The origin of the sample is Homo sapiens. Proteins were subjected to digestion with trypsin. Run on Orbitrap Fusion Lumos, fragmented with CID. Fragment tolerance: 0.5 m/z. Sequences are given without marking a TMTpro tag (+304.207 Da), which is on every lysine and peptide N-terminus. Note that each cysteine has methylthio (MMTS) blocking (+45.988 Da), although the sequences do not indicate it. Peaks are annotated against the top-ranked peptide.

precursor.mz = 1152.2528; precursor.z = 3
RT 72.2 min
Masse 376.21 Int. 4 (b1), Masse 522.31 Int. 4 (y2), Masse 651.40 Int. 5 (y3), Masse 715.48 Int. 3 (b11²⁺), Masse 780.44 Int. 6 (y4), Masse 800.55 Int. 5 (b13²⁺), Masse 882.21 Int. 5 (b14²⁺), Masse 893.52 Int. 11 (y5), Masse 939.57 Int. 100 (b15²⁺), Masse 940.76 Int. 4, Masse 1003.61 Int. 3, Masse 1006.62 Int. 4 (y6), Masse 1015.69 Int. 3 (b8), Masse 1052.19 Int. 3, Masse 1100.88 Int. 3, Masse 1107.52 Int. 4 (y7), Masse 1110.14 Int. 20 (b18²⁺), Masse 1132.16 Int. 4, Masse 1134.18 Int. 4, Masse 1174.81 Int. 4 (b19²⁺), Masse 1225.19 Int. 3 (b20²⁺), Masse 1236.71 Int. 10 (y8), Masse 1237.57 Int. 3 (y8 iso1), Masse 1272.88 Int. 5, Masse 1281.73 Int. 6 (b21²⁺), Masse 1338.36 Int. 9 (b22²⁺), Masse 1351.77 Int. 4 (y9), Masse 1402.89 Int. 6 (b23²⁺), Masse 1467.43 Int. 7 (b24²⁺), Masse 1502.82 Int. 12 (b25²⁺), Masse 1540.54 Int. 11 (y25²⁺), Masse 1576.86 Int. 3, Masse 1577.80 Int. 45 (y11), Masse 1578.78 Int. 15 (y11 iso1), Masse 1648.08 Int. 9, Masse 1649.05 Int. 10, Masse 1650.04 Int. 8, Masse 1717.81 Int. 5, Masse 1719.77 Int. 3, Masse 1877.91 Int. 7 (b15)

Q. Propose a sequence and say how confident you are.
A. APEAAAAEREEVAYDPEDETILEEAK, 0.99

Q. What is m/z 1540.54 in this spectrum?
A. m/z 1540.54 is due to y25²⁺, that is, the last 25 residues (PEAAAAEREEVAYDPEDETILEEAK), charge 2+.

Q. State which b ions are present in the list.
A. b1, b8, b11, b13, b14, b15, b18, b19, b20, b21, b22, b23, b24 and b25.